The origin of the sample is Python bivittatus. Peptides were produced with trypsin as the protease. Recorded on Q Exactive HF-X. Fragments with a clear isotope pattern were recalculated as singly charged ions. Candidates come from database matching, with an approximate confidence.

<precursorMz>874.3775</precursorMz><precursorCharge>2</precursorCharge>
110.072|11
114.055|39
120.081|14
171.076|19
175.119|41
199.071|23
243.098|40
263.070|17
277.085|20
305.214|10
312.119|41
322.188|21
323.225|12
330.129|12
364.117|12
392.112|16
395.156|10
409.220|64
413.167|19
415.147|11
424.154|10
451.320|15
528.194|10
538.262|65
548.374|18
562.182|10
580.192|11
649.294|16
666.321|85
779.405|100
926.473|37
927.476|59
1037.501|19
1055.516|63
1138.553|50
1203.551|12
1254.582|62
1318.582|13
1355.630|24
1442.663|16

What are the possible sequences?
(+42.01)-AESTDM(+15.99)EFLQESFR
Probability correct: 99%

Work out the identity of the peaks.
* 114.055 = b1
* 120.081 = Imm-F
* 175.119 = y1
* 243.098 = b2
* 263.070 = DM(+15.99) internal
* 277.085 = M(+15.99)E internal
* 312.119 = b3-H2O
* 322.188 = y2
* 330.129 = b3
* 364.117 = TDM(+15.99) internal
* 392.112 = DM(+15.99)E internal
* 409.220 = y3
* 413.167 = b4-H2O
* 424.154 = M(+15.99)EF internal
* 528.194 = b5-H2O
* 538.262 = y4
* 649.294 = y5-NH3
* 666.321 = y5
* 779.405 = y6
* 926.473 = y7
* 1037.501 = y8-H2O
* 1055.516 = y8
* 1138.553 = y9-CH4SO

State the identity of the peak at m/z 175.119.
mz=175.119; ion=y1; description=the last residue (R), charge 1+